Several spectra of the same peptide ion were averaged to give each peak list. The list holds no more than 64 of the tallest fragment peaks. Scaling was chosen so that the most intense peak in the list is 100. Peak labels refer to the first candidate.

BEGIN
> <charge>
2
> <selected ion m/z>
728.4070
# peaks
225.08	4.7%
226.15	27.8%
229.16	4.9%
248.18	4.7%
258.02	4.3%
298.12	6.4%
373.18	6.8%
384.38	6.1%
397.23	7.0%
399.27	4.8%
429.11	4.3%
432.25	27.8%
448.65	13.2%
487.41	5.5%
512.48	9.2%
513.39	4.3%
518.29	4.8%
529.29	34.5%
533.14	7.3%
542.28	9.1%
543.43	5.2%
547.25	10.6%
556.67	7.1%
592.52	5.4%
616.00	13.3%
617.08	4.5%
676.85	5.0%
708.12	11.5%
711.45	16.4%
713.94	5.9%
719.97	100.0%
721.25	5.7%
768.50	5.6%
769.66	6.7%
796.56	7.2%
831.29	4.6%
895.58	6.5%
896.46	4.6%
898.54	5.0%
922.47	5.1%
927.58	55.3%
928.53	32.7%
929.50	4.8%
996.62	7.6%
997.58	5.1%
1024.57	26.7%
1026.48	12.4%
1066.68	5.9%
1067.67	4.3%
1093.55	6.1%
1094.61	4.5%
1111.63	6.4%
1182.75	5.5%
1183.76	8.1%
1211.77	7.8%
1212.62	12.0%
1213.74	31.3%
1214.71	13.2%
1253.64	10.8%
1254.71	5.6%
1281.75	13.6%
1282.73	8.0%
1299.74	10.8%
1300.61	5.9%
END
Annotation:
226.15 → b2
229.16 → y2-17
373.18 → b3
432.25 → y4
529.29 → b4
542.28 → y10^2+
616.00 → y11^2+
768.50 → a7
796.56 → b7
895.58 → b8
896.46 → b8 M+1
927.58 → y9
928.53 → y9 M+1
996.62 → a9
1024.57 → b9
1066.68 → y10-17
1067.67 → y10-17 M+1
1093.55 → b10-18
1111.63 → b10
1182.75 → a11
1212.62 → y11-18
1213.74 → y11-17
1214.71 → y11-17 M+1
1253.64 → a12
1281.75 → b12
1282.73 → b12 M+1
Candidate: PQFRPAVVESVAR [very high, 99%]
Matched intensity: 53% | Cleavages seen: 8 of 12 | Source protein: High-affinity zinc uptake system protein ZnuA (znuA, P39172) | Organism: Escherichia coli | Stretches of unproven order: P1-Q2, P5-V7, V11-A12

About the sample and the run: The sample is from Escherichia coli. Fragmentation type: HCD. Expect fragment mass errors of up to 0.5 m/z.